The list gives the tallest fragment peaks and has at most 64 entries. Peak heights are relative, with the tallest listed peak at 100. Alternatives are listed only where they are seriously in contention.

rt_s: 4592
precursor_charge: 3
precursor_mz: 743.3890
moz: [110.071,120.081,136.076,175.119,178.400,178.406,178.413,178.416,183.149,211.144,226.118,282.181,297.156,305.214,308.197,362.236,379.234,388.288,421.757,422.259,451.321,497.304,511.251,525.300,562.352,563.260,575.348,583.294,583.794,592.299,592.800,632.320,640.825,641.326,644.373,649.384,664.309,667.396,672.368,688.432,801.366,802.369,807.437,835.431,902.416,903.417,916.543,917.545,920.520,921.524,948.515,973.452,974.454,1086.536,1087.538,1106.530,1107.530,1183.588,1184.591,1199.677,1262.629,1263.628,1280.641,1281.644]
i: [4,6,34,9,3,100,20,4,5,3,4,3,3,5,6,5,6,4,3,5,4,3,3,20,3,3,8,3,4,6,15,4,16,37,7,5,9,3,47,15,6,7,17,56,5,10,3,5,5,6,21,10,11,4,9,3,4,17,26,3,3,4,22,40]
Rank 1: (+304.21)-GYFYIPPLATHTIC(+57.02)DR [confident, 99%]
PTMs: a TMTpro tag on the N-terminus and carbamidomethylation on C14
Molecular formula: C97[13C]7H155N23[15N]2O27S
Monoisotopic mass: 2227.1421 Da
Mass error: +1.4 ppm
Matched intensity: 52%
Bond coverage: 13 of 15
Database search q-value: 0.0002
From protein: Membrane cofactor protein (CD46, P15529)
Organism: Homo sapiens
Observed mass: 2227.145 Da
Residues whose order the peaks leave open: I13-D15
Peak annotations: 835.43 b4; 672.37 b3; 136.08 imm(Y); 1280.64 y11; 948.52 b5; 525.30 b2; 807.44 a4; 1183.59 y10; 640.83 y11++; 974.45 y8 M+1; 973.45 y8; 664.31 y5; 175.12 y1; 644.37 a3; 379.23 internal PPLA; 120.08 imm(F); 801.37 y6; 592.30 y10++; 921.52 a5 M+1; 308.20 internal IPP; 902.42 y7; 362.24 b1; 920.52 a5; 305.21 cleaved tag; 183.15 internal IP-CO; 1086.54 y9; 110.07 imm(H); 583.79 y10-H2O++ M+1; 563.26 y4; 497.30 a2; 282.18 internal PLA; 211.14 internal IP; 583.29 y10-H2O++; 1262.63 y11-H2O

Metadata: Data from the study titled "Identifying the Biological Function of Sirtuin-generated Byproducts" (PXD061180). Organism(s): Homo sapiens. HCT116 NP-40 lysates treated 30 min with 1 mM metabolite or water, heated 48-58 °C, soluble fraction pooled, SP3 trypsin/LysC digestion, TMTpro labelling, basic RP fractionation (12 fractions), nanoLC-MS/MS on Orbitrap Fusion Lumos, HCD MS2. Experimental condition: strain: HCT116; material: cell lysate; extract: soluble fraction after 48-58 °C heat gradient; multiplexed treatments: water control, O-acetyl-ADP-ribose, ADP-ribose, nicotinamide, NAD, AMP (1 mM each). The digest was prepared with trypsin. Spectra were recorded on Orbitrap Fusion Lumos using HCD fragmentation.